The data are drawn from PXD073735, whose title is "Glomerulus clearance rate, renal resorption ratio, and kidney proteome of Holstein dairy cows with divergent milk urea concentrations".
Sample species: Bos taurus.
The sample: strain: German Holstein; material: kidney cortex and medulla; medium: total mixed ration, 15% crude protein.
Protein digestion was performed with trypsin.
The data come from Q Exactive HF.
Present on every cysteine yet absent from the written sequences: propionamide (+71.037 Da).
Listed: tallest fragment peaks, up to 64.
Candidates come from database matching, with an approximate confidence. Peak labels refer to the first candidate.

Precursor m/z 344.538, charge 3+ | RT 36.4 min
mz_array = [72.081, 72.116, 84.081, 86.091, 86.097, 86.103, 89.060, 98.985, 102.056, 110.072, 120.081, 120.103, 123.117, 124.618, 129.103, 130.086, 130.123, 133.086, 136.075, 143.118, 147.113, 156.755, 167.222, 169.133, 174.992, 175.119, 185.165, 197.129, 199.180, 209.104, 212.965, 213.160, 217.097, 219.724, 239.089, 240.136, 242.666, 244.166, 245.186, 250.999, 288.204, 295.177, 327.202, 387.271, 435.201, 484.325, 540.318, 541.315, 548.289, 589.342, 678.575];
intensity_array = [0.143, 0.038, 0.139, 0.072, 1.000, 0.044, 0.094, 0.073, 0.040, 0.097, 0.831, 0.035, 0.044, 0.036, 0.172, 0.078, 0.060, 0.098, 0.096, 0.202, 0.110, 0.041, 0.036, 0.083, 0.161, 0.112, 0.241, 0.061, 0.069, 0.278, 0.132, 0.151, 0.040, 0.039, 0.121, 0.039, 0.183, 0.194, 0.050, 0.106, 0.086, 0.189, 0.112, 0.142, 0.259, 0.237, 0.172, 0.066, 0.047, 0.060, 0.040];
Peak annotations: y1 +R = 175.119, y2 +I = 288.204, y3 +V = 387.271, y4 +P = 484.325, y4^2 = 242.666, b2 +HA = 209.104, b4 +PE = 435.201, b5 +L = 548.289, immonium V = 72.081, immonium L/I = 86.097, immonium E = 102.056, immonium H = 110.072
Peptide call: HAPELPVIR (confidence 0.99)
PTMs: none | Calculated monoisotopic mass: 1030.5924 Da | Intensity explained: 37% | Bonds covered: 6 of 8 | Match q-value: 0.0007 | Protein: Lipid droplet-associated hydrolase (LDAH, A0AAA9SI10) | Position in protein: 190-198 | Observed mass: 1030.592 Da